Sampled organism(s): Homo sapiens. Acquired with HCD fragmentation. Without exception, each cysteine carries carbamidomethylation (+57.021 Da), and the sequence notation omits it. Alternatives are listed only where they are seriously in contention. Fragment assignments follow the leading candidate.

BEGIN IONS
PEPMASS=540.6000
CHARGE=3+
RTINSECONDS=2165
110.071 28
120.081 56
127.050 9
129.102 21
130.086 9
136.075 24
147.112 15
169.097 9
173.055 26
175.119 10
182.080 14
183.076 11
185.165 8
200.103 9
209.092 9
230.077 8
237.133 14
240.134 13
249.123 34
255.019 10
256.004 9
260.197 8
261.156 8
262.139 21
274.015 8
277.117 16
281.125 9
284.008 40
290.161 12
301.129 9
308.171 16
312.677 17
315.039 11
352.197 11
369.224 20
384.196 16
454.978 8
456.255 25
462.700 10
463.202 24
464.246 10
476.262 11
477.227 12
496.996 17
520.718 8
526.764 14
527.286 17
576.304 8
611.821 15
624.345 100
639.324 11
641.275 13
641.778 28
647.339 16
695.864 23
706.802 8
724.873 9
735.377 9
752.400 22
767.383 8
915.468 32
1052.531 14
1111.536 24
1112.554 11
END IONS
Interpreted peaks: imm. H = 110.071, imm. Y = 136.075, internal PA = 169.097, b2 = 173.055, y1 = 175.119, b3 = 230.077, internal VH = 237.133, internal PAA = 240.134, internal HY = 301.129, internal AVH = 308.171, y6++ = 312.677, y3-NH3 = 352.197, y3 = 369.224, y4 = 456.255, y13+++ = 464.246, internal PAAVH = 476.262, y9++ = 526.764, y10++ = 576.304, y11++ = 611.821, y6 = 624.345, internal PAAVHY = 639.324, y12++ = 647.339, y13++ = 695.864, y7-NH3 = 735.377, y7 = 752.400, y8 = 915.468, y9 = 1052.531
Potential peptides:
#1 GN[+0.9840]GPAAVHYQPASPPR: very high, 99%
Mods: deamidation on N2
Elemental formula: C71H106N22O22
Monoisotopic mass: 1618.7852 Da
Precursor error: -4.3 ppm
Matched intensity: 48%
Bond coverage: 12 of 15
Taxon: Homo sapiens
Stretches of unproven order: G1-N2, P11-A12